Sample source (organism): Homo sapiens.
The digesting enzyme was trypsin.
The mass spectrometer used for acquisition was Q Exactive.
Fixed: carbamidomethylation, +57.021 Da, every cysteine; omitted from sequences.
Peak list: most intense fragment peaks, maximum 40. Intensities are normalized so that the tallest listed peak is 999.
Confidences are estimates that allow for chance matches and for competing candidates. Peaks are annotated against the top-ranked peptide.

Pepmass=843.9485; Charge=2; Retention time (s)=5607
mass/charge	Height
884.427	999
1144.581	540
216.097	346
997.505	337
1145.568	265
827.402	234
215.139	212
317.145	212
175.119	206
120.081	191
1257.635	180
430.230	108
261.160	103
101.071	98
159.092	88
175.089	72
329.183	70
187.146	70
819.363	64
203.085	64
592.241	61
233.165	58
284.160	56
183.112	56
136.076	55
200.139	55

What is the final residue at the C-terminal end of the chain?
It is arginine (R).

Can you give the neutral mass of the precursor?
1685.882 Da [(m/z − 1.00728) × 2].

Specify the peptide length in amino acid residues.
14 residues long.

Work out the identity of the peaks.
175.119 y1, 827.402 y6, 884.427 y7, 997.505 y8, 1144.581 y9, 215.139 b2, 430.230 b4, 284.160 b3-18, 187.146 a2, 216.097 int SQ, 233.165 int IF-28, 261.160 int IF, 317.145 int TSQ, 329.183 int SQI, 101.071 imm. Q, 120.081 imm. F, 136.076 imm. Y

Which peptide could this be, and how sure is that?
1. ITSQIFIGPTYYQR	confident

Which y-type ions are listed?
y1, y6, y7, y8 and y9.

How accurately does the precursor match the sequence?
The expected m/z is 843.9461, making the error +2.8 ppm.

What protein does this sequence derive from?
DNA-directed RNA polymerase II subunit RPB2 (POLR2B, P30876), residues 1037 to 1050.

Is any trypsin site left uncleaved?
Missed cleavages: none.